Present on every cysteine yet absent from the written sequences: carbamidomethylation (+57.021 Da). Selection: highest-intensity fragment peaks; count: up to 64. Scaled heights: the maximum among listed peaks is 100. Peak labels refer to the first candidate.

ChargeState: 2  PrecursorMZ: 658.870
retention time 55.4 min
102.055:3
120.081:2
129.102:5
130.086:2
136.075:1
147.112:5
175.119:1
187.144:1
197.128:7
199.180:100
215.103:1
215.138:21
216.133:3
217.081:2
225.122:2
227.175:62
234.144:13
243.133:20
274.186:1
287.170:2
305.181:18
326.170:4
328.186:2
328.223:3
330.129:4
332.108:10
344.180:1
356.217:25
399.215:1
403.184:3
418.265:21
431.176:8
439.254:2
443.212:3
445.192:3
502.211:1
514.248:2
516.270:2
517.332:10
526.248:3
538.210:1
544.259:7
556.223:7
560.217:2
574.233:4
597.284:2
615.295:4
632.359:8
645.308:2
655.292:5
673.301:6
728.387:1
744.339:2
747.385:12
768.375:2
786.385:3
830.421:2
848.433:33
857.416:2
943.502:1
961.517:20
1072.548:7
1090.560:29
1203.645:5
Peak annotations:
* 102.055 = E immonium
* 129.102 = y1-H2O
* 130.086 = y1-NH3
* 147.112 = y1
* 187.144 = internal-IT-CO
* 197.128 = internal-IT-H2O
* 199.180 = a2
* 215.103 = internal-DV
* 215.138 = internal-IT
* 216.133 = y2-H2O
* 217.081 = internal-TD
* 225.122 = internal-LE-H2O
* 227.175 = b2
* 234.144 = y2
* 243.133 = internal-LE
* 287.170 = y3-H2O
* 305.181 = y3
* 326.170 = internal-EIT-H2O
* 328.186 = internal-DVL
* 328.223 = a3
* 330.129 = internal-DDV
* 332.108 = internal-TDD
* 344.180 = internal-EIT
* 356.217 = b3
* 418.265 = y4
* 431.176 = internal-TDDV
* 443.212 = internal-DDVL
* 445.192 = internal-ITDD
* 517.332 = y5
* 632.359 = y6
* 747.385 = y7
* 830.421 = y8-H2O
* 848.433 = y8
* 943.502 = y9-H2O
* 961.517 = y9
* 1072.548 = y10-H2O
* 1090.560 = y10
* 1203.645 = y11
Best hit: ILEITDDVLASK, 99%
Modified residues: none | Monoisotopic mass: 1315.7235 Da | Intensity explained: 87% | Bonds covered: 11 of 11 | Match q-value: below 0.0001 | From protein: Large ribosomal subunit protein uL10-like insertion domain-containing protein (PTTT1_LOCUS16988, A0A8J9X1H6) | Location: 203-214 | Taxon: Phaeodactylum tricornutum | Observed mass: 1315.725 Da | Order taken from the database: none

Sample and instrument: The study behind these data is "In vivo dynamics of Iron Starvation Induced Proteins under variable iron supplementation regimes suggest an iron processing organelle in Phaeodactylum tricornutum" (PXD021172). Species: Phaeodactylum tricornutum. Experimental condition: material: cells. Protein digestion was performed with trypsin. Tandem mass spectra were obtained on Q Exactive Plus.